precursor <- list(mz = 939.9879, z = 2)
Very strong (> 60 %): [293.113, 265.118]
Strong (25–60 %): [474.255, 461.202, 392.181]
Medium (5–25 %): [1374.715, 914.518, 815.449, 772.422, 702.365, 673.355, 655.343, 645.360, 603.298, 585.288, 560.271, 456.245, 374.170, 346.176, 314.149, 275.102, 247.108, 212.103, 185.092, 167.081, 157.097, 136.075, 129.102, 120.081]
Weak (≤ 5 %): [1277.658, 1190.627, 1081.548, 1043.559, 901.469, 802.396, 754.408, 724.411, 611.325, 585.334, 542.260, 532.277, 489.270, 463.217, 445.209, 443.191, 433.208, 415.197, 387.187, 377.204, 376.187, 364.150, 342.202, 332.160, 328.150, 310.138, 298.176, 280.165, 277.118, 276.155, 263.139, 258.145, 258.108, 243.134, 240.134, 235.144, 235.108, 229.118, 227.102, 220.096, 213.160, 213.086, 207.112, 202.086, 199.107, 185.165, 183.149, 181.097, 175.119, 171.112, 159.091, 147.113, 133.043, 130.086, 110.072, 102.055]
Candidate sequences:
#1 EYVLPSFEVLVEPTEK | near certain, 99%
Precursor mass error: -2.7 ppm
Intensity explained: 84%
Protein: Complement C3 (C3, P01026)
Protein's organism: Rattus norvegicus
Stretches of unproven order: E1-Y2
Labelled peaks: 102.055 = a1; 120.081 = imm F; 129.102 = y1-H2O; 130.086 = y1-NH3; 136.075 = imm Y; 147.113 = y1; 157.097 = internal PS-CO; 167.081 = internal PS-H2O; 171.112 = internal PT-CO; 181.097 = internal PT-H2O; 185.092 = internal PS; 185.165 = internal VL-CO; 199.107 = internal PT; 207.112 = internal SF-CO; 213.160 = internal VL; 227.102 = internal EP; 229.118 = internal EV; 235.108 = internal SF; 235.144 = internal YV-CO; 258.145 = y2-H2O; 263.139 = internal YV; 265.118 = a2; 275.102 = b2-H2O; 276.155 = y2; 277.118 = internal FE; 280.165 = internal LPS-H2O; 293.113 = b2; 298.176 = internal LPS; 310.138 = internal EPT-H2O; 314.149 = internal PSF-H2O; 328.150 = internal EPT; 332.160 = internal PSF; 342.202 = internal EVL; 364.150 = internal SFE; 374.170 = b3-H2O; 376.187 = internal FEV; 377.204 = y3; 392.181 = b3; 456.245 = y4-H2O; 461.202 = internal PSFE; 463.217 = internal SFEV; 474.255 = y4; 489.270 = internal FEVL; 560.271 = internal PSFEV; 585.288 = y5-H2O; 603.298 = y5; 673.355 = internal PSFEVL; 702.365 = y6; 815.449 = y7; 914.518 = y8; 1043.559 = y9; 1190.627 = y10; 1277.658 = y11; 1374.715 = y12

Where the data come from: Sampled organism(s): Rattus norvegicus. Conditions of this sample: method: nanoLC-MS/MS, data-dependent acquisition, label-free. Proteins were cut into peptides with trypsin.